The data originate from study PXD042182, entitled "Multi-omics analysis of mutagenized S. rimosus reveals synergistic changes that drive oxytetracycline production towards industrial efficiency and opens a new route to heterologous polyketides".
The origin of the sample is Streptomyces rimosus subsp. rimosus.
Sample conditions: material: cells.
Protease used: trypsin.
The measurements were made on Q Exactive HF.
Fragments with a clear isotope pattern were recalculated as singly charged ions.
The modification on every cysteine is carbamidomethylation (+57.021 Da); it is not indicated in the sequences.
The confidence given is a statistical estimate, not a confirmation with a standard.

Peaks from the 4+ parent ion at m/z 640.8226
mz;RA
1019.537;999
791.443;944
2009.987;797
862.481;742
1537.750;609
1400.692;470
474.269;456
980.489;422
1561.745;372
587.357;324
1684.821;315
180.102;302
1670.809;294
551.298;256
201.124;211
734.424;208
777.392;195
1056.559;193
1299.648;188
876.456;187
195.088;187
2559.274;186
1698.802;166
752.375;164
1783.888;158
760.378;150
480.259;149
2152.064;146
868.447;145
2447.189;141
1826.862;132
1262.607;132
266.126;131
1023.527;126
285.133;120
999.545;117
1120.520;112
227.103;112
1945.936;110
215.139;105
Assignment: LTGHAAPEVFHTNEGHAGFLGLER
How sure: 99%
PTMs: none | Formula: C114H170N34O34 | Monoisotopic mass: 2559.2619 Da | Intensity explained: 75% | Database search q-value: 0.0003 | From protein: glycogen phosphorylase (malP, A0ABY3YXX4) | Protein's organism: Streptomyces rimosus | Observed mass: 2559.261 Da | Order taken from the database: G3-H4, P7-E8, N13-E14, G21-R24
Matched peaks: 195.088 is internal GH, 215.139 is b2+, 227.103 is internal PE, 266.126 is internal GHA, 285.133 is internal FH, 474.269 is y4+, 480.259 is b5+, 551.298 is b6+, 587.357 is y5+, 734.424 is y6+, 760.378 is y14-H2O++, 777.392 is b8+, 791.443 is y7+, 862.481 is y8+, 876.456 is b9+, 999.545 is y9+, 1023.527 is b10+, 1056.559 is y10+, 1299.648 is y12+, 1400.692 is y13+, 1537.750 is y14+, 1561.745 is b15+, 1670.809 is a16+, 1684.821 is y15+, 1698.802 is b16+, 1783.888 is y16+, 1826.862 is b18+, 2009.987 is y18+, 2152.064 is y20+, 2447.189 is y23+